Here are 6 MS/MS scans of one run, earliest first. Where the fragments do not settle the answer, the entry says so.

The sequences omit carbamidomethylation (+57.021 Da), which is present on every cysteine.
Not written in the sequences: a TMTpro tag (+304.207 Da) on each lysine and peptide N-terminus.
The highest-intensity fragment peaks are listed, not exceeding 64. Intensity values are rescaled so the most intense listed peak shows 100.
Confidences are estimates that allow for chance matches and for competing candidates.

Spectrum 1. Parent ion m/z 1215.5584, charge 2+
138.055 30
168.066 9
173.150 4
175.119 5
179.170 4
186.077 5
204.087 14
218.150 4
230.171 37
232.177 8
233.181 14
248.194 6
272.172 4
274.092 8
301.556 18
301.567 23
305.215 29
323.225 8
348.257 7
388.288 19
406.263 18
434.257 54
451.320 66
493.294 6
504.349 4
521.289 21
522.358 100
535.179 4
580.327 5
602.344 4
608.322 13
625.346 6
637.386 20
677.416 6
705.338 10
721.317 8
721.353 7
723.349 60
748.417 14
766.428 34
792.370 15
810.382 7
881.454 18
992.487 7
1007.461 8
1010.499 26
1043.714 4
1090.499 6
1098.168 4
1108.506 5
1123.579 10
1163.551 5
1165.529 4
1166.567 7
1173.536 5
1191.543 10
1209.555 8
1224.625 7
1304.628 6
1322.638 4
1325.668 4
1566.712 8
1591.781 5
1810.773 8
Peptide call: ESSDST[+79.9663]NTTIEDEDAK [85%] / ESSDS[+79.9663]TNTTIEDEDAK [10%]
Neutral mass: 2429.102 Da | Order taken from the database: T6-N7
Fragment assignments for the first candidate: {"intact tag": 305.215, "a1": 406.263, "b1": 434.257, "y1": 451.320, "a2": 493.294, "y2-H2O": 504.349, "b2": 521.289, "y2": 522.358, "a3": 580.327, "b3": 608.322, "y3": 637.386, "b4-H2O": 705.338, "b4": 723.349, "y4-H2O": 748.417, "y4": 766.428, "b5-H2O": 792.370, "b5": 810.382, "y5": 881.454, "y6-H2O": 992.487, "b7-H3PO4": 1007.461, "y6": 1010.499, "b8-H3PO4": 1108.506, "y7": 1123.579, "prec-H3PO4^2+": 1166.567, "b9-H3PO4": 1209.555, "y8": 1224.625, "b10-H3PO4": 1322.638, "y9": 1325.668, "b12-H3PO4": 1566.712, "b14-H3PO4": 1810.773}

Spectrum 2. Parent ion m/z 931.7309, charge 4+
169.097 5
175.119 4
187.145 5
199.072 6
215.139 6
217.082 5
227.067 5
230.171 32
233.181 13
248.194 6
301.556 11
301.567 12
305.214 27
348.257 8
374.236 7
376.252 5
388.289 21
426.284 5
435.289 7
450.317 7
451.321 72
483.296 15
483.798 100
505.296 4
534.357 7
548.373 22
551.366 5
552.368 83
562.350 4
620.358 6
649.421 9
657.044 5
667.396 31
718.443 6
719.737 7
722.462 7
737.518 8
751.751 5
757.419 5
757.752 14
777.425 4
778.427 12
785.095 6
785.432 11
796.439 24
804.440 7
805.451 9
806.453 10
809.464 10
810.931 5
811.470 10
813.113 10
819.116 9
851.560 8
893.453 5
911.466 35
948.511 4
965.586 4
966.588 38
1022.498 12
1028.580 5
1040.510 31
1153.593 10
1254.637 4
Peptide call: KNDGVKESS[+79.9663]ESTNTTIEDEDTK [35%] / KNDGVKES[+79.9663]SESTNTTIEDEDTK [35%] / KNDGVKESSES[+79.9663]TNTTIEDEDTK [25%]
Neutral mass: 3722.894 Da
Fragment assignments for the first candidate: {"internal TI-CO": 187.145, "internal ES-H2O": 199.072, "internal TI": 215.139, "internal ES": 217.082, "intact tag": 305.214, "b2^2+": 426.284, "y1": 451.321, "b3^2+": 483.798, "y2-H2O": 534.357, "y2": 552.368, "internal KE": 562.350, "y3": 667.396, "internal GVKE": 718.443, "b1": 737.518, "y4-H2O": 778.427, "y4": 796.439, "b2": 851.560, "y5-H2O": 893.453, "y5": 911.466, "b3": 966.588, "y6-H2O": 1022.498, "b11-H3PO4^2+": 1028.580, "y6": 1040.510, "y7": 1153.593, "y8": 1254.637}

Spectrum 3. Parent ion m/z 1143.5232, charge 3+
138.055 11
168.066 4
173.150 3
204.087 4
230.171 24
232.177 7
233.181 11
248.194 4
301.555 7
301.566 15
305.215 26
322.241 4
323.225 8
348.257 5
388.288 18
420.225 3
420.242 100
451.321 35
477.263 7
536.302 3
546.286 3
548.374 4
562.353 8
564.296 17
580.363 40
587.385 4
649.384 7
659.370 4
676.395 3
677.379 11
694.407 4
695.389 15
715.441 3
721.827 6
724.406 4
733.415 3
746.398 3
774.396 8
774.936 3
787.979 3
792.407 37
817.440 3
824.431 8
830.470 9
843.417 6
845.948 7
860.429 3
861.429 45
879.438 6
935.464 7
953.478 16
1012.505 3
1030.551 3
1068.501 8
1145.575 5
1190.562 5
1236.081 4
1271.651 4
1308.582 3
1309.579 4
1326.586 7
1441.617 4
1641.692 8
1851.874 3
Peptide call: NGSLDS[+79.9663]PGKQDAEDEEDEEDEK [90%]
Neutral mass: 3427.548 Da | Order taken from the database: N1-L4, D5-S6, P7-D11, A12-E13
Fragment assignments: {"intact tag": 305.215, "y1": 451.321, "b3-NH3": 546.286, "y2-H2O": 562.353, "y2": 580.363, "internal PGK": 587.385, "b4-NH3": 659.370, "b4": 676.395, "y3-H2O": 677.379, "y3": 695.389, "internal PGKQ": 715.441, "internal GKQD": 733.415, "b5-NH3": 774.396, "y4": 824.431, "internal PGKQD": 830.470, "y5-H2O": 935.464, "y5": 953.478, "y6": 1068.501, "y16^2+": 1236.081, "y8-H2O": 1308.582, "y8-H2O M+1": 1309.579, "y8": 1326.586, "y9": 1441.617, "y11": 1641.692}

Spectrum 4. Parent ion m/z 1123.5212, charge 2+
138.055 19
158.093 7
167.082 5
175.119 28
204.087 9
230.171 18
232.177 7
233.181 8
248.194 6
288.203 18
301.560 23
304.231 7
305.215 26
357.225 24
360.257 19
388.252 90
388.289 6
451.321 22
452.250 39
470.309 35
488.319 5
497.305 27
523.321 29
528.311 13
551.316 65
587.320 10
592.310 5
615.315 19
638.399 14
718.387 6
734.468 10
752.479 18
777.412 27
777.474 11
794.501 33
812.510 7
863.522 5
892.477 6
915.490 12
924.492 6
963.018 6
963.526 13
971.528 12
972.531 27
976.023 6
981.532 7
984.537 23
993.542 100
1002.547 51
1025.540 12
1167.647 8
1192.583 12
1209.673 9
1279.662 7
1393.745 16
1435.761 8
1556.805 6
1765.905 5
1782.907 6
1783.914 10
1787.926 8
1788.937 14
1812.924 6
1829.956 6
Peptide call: M[+15.9949]YPESTTGS[+79.9663]PARLS[+79.9663]LR [60%] / M[+15.9949]YPES[+79.9663]TTGSPARLS[+79.9663]LR [10%]
Neutral mass: 2245.028 Da
Fragment assignments for the first candidate: {"y1-NH3": 158.093, "y1": 175.119, "y2": 288.203, "intact tag": 305.215, "y3-H3PO4": 357.225, "b1": 452.250, "y4-H3PO4": 470.309, "b2-CH4SO": 551.316, "a2": 587.320, "b2": 615.315, "y6-H2O": 777.412, "y7-H3PO4": 794.501, "y7": 892.477}

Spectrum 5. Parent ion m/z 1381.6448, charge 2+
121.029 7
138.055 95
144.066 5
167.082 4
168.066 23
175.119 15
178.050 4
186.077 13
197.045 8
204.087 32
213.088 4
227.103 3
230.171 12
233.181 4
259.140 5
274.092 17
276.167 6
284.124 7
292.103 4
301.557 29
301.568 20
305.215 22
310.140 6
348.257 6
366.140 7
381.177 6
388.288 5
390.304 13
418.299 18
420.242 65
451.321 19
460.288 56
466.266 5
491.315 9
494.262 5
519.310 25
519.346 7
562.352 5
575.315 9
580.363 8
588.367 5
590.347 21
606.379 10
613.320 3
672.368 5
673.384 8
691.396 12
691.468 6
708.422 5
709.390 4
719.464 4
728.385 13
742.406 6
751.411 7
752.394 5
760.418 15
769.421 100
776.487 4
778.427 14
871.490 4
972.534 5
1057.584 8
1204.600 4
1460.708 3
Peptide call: LTSIGS[+79.9663]DEDEETETYQEK [90%]
Neutral mass: 2761.275 Da | Order taken from the database: S6-D9, E10-E13
Fragment assignments: {"intact tag": 305.215, "a1": 390.304, "b1": 418.299, "y1": 451.321, "b2": 519.346, "y2-H2O": 562.352, "y2": 580.363, "b3-H2O": 588.367, "b3": 606.379, "y3-NH3": 691.396, "a4": 691.468, "y3": 708.422, "b4": 719.464, "b5": 776.487, "y4": 871.490, "y5": 972.534, "b9-H3PO4": 1204.600, "y9": 1460.708}

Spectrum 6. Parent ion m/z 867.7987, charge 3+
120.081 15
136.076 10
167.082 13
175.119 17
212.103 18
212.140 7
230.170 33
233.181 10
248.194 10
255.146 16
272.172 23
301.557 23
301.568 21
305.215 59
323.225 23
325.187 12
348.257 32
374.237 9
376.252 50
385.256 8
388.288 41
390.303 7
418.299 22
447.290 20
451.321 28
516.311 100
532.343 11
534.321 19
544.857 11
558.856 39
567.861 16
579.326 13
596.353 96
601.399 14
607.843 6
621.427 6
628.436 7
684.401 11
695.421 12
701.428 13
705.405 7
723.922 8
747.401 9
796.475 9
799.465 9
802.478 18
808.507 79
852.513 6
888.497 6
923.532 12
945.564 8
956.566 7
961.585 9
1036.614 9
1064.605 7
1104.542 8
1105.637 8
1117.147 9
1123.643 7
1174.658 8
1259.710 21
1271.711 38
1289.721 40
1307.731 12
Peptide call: AAS[+79.9663]PAKPS[+79.9663]SLDLVPNLPR [65%] / AAS[+79.9663]PAKPSS[+79.9663]LDLVPNLPR [35%]
Neutral mass: 2600.374 Da
Fragment assignments for the first candidate: {"y1": 175.119, "internal PN": 212.103, "y2-NH3": 255.146, "y2": 272.172, "intact tag": 305.215, "internal PNL": 325.187, "a1": 348.257, "b1": 376.252, "y3": 385.256, "b2": 447.290, "b3-H3PO4": 516.311, "b6-H3PO4^2+": 558.856, "y5-NH3": 579.326, "y5": 596.353, "internal PAK": 601.399, "b6^2+": 607.843, "b5-H3PO4": 684.401, "y6": 695.421, "y7": 808.507, "y8": 923.532, "y15-H3PO4^2+": 945.564, "y9": 1036.614, "y10-H2O": 1105.637, "y10": 1123.643, "y12-H3PO4": 1289.721}

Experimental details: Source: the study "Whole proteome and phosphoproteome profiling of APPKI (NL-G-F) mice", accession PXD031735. Sample organism: Mus musculus. Brain proteome and phosphoproteome of APP knock-in (NL-G-F) mice were profiled with TMT labelling and compared with wild type controls to understand molecular changes in amyloid pathology. Conditions of this sample: material: brain. Enzyme: trypsin. Tandem mass spectra were obtained on Q Exactive HF by means of HCD fragmentation.